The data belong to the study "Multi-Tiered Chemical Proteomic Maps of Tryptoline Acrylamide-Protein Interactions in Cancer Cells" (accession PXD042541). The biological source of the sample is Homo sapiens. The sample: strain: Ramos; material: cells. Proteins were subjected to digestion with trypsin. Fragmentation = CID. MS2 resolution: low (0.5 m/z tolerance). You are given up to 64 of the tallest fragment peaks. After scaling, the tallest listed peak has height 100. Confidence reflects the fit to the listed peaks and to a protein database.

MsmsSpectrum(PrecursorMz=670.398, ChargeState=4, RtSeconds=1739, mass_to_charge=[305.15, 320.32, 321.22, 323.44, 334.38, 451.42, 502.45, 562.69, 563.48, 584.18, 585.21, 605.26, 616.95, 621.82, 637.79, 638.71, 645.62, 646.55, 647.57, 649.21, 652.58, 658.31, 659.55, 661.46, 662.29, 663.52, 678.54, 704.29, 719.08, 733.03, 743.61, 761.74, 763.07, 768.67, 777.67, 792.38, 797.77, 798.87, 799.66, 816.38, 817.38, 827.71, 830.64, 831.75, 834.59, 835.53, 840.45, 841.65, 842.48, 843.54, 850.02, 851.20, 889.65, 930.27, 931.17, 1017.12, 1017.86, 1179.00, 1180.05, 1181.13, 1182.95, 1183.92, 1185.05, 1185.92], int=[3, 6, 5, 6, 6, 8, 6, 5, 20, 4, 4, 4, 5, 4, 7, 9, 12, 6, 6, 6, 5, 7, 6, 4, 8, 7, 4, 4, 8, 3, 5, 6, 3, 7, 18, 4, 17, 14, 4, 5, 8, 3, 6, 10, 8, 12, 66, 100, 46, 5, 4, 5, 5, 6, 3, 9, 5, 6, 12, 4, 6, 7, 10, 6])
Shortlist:
  [+304.2071]-ASAETPRPQPVDK[+304.2071]LEK[+304.2071] | confident
Modifications: a TMTpro tag on the N-terminus, a TMTpro tag on K13 and a TMTpro tag on K16
Elemental formula: C100[13C]21H203N25[15N]6O35
Explained intensity: 12%
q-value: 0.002
Measured neutral mass: 2677.563 Da
Order not fixed by the main ion series: A1-R7, P8-D12, K13-E15
Ion assignments:
ion	m/z
y1	451.42
y4^2 or y2-17	563.48
b4-18	645.62
b4-18 13C	646.55
b12^2	777.67
y9^2	831.75